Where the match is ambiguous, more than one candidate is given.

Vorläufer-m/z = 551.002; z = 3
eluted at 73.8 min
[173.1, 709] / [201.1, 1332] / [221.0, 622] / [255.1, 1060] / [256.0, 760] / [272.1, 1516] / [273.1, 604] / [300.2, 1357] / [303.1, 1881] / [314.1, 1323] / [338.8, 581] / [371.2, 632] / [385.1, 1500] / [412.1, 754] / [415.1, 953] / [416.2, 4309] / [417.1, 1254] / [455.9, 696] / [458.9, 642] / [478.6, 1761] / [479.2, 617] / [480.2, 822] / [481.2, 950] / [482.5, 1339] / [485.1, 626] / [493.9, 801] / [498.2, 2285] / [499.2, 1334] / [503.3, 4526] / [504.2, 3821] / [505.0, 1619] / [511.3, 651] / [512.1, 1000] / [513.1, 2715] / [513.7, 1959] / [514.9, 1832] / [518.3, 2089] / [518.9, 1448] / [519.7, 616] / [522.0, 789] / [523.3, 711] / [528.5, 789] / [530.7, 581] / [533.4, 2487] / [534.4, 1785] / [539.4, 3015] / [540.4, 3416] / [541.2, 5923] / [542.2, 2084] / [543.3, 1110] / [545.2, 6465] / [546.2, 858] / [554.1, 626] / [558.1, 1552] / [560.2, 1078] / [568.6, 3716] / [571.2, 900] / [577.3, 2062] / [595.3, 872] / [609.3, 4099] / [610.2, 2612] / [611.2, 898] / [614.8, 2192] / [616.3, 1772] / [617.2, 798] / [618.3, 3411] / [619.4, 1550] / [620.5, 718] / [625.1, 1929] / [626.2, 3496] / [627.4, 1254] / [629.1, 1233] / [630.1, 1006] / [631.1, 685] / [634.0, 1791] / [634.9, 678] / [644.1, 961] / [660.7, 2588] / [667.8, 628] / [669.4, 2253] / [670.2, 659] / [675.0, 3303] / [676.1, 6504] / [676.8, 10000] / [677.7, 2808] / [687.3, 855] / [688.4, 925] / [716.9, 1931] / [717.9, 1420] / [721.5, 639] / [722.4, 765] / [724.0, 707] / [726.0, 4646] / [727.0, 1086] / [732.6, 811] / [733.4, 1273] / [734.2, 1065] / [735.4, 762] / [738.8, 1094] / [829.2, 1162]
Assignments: 173.1 a2, 201.1 b2, 303.1 y2, 314.1 b3, 385.1 b4, 416.2 y3, 417.1 y3 iso1, 498.2 b5, 518.3 b11^2, 545.2 precursor-H2O^3, 568.6 b12^2, 577.3 y11^2, 609.3 b13-H2O^2 or b6-NH3, 616.3 y5, 617.2 y5 iso1, 618.3 b13^2, 626.2 b6, 634.0 y12^2, 669.4 y13^2 or y6-H2O, 675.0 b14^2, 687.3 y6, 726.0 y14^2
Sequence: SLLALQGPLAATVLQR
Reliability: secure
Elemental formula: C74H131N21O21 | Calculated mass: 1649.9828 Da | Intensity explained: 32% | Bond coverage: 10 of 15 | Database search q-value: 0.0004

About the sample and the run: Untargeted LC-MS runs of samples labelled Opuntia (prickly pear cactus), in two groups coded E and EndoR that were acquired on different occasions. Proteins were subjected to digestion with trypsin. These are CID spectra. Fragment masses are of low resolution, good to about 0.5 m/z.